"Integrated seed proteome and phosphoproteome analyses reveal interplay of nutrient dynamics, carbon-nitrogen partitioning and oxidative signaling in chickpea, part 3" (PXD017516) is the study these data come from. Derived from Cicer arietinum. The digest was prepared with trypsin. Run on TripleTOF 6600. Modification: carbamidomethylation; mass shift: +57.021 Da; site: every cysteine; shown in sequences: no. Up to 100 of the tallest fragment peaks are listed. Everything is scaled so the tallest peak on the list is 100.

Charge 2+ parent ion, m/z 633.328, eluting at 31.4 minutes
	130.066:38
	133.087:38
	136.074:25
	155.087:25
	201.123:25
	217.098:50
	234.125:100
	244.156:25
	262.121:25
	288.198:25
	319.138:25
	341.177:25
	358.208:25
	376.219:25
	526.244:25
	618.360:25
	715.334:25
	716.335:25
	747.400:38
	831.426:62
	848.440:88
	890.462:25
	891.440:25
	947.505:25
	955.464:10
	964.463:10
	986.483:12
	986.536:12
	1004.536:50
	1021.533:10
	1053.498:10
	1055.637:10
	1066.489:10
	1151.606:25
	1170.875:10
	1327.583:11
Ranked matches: {"NFGVTEFINPK": 0.99}
Modifications: none; Formula: C59H88N14O17; Calculated mass: 1264.6452 Da; Matched intensity: 56%; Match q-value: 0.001; From protein: S-(hydroxymethyl)glutathione dehydrogenase (LOC101512499, A0A1S2XX51); Protein positions: 237-247; Stretches of unproven order: F7-I8, N9-K11
Peak identities: 201.123 VT internal, 234.125 a2, 262.121 b2, 319.138 b3, 341.177 y3-NH3, 358.208 y3, 618.360 y5, 747.400 y6, 831.426 y7-NH3, 848.440 y7, 891.440 b8-NH3, 947.505 y8, 986.536 y9-H2O, 1004.536 y9, 1151.606 y10